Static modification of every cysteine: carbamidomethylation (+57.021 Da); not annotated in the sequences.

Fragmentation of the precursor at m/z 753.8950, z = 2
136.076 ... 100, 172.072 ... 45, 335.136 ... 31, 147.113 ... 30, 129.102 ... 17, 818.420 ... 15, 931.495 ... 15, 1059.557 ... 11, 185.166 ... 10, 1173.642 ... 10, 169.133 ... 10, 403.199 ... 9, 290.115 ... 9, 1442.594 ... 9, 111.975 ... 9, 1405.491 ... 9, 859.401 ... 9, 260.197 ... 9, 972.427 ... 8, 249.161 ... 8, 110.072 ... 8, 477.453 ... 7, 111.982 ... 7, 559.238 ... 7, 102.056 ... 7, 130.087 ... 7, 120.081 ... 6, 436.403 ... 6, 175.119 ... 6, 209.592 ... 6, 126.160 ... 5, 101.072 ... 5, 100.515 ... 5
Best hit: GNYLQISQDEVIK, probability 99%
Elemental formula: C66H107N17O23 | Precursor mass error: +1.9 ppm | Explained intensity: 58% | Cleavages seen: 5 of 12 | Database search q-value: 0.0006 | Neutral mass: 1505.775 Da | Stretches of unproven order: G1-N2, L4-I6, S7-V11
Fragment assignments: 147.113 y1, 260.197 y2, 818.420 y7, 172.072 b2, 335.136 b3, 129.102 y1-H2O, 130.087 y1-NH3, 101.072 Q immonium, 102.056 E immonium, 136.076 Y immonium

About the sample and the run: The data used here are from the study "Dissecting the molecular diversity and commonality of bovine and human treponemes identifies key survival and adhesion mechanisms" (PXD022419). Sample details: organism: Treponema pedis; material: cell pellet. Peptides were generated by digestion with trypsin. The data come from Q Exactive.